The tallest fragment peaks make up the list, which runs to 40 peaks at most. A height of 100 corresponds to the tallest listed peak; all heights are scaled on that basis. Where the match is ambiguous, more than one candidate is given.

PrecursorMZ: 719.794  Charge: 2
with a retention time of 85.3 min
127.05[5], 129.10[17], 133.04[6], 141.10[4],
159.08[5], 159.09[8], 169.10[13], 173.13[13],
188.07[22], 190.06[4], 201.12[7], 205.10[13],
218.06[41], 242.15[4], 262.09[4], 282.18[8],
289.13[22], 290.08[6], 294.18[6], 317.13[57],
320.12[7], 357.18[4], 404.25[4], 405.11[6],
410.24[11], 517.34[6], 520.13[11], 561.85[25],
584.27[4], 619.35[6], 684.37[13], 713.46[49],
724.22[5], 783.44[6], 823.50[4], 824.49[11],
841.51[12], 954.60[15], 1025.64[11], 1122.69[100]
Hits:
  SAVGEASIC[Carbamidomethyl]EDDW (confidence 0.90)
Modifications: carbamidomethylation on C9
Formula: C59H87N15O25S
Calculated mass: 1437.5718 Da
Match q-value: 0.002
Organism: Homo sapiens
Observed mass: 1437.573 Da
Order taken from the database: S1-A2, V3-I8, C9-D11
Annotation:
ion	m/z
y1	205.10
y2	320.12
y5	724.22
b2	159.08
b7-H2O	584.27
C(cam) immonium	133.04
W immonium	159.09

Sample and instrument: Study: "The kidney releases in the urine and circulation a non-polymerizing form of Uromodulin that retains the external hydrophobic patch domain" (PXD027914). The biological source of the sample is Homo sapiens. Proteins were digested with chymotrypsin. The method of fragmentation was HCD.